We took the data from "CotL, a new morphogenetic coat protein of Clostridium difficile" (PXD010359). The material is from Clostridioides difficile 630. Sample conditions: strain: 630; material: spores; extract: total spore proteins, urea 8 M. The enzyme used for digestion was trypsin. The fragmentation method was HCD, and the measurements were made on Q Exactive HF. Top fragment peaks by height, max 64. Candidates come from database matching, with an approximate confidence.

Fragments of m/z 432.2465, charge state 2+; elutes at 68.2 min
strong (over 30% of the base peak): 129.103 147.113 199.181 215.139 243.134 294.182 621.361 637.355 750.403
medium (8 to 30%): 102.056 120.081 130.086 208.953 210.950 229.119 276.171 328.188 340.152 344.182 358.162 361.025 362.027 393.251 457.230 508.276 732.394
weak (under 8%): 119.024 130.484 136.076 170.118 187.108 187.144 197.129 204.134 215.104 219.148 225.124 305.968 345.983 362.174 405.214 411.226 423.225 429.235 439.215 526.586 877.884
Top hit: IELDVFK 99%
Modified residues: none; Molecular formula: C41H66N8O12; Calculated monoisotopic mass: 862.4800 Da; Matched intensity: 76%; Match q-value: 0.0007
Assigned peaks:
ion	m/z
y1	147.113
y2	294.182
y3	393.251
y4	508.276
y5	621.361
y6	750.403
b2	243.134
y1-H2O	129.103
y1-NH3	130.086
y2-H2O	276.171
y6-H2O	732.394
b2-H2O	225.124
a2	215.139
internal DV-CO	187.108
internal DV	215.104
internal LD	229.119
internal LDV	328.188
internal ELD-H2O	340.152
internal ELD	358.162
internal DVF	362.174
internal ELDV	457.230
immonium E	102.056
immonium F	120.081